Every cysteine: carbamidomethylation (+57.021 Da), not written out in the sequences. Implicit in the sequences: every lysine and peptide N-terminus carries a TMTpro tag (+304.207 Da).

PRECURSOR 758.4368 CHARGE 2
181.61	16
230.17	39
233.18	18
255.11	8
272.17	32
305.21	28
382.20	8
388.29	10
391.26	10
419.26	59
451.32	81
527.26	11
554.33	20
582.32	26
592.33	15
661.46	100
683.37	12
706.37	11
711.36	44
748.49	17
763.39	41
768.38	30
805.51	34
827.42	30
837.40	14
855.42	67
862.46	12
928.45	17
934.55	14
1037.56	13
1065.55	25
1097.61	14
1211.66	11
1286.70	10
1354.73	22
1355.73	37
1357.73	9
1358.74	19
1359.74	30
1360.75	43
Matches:
  NYEGSPIK (99%)
Modified residues: only the fixed ones; Monoisotopic mass: 1514.8590 Da; Precursor mass error: +0.0 ppm; Share of listed intensity explained: 61%; Backbone bonds with an ion: 6 of 7; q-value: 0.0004; Protein match: Nucleophosmin (NPM1, P06748); Position in protein: 66-73; Observed mass: 1514.859 Da; Residues the ladder does not order: P6-I7
Peak annotations:
181.61	16 (?)
230.17	39 (?)
233.18	18 (?)
255.11	8 (?)
272.17	32 (?)
305.21	28 (whole tag)
382.20	8 (?)
388.29	10 (?)
391.26	10 (a1)
419.26	59 (b1)
451.32	81 (y1)
527.26	11 (?)
554.33	20 (a2)
582.32	26 (b2)
592.33	15 (?)
661.46	100 (y3)
683.37	12 (a3)
706.37	11 (?)
711.36	44 (b3)
748.49	17 (y4)
763.39	41 (?)
768.38	30 (b4)
805.51	34 (y5)
827.42	30 (a5)
837.40	14 (b5-H2O)
855.42	67 (b5)
862.46	12 (?)
928.45	17 (?)
934.55	14 (y6)
1037.56	13 (a7)
1065.55	25 (b7)
1097.61	14 (y7)
1211.66	11 (?)
1286.70	10 (?)
1354.73	22 (?)
1355.73	37 (?)
1357.73	9 (?)
1358.74	19 (?)
1359.74	30 (?)
1360.75	43 (?)

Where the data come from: The sample originates from Homo sapiens. Sample details: material: Merkel cell carcinoma cells. The digestion used trypsin. Acquisition: HCD on Orbitrap Eclipse.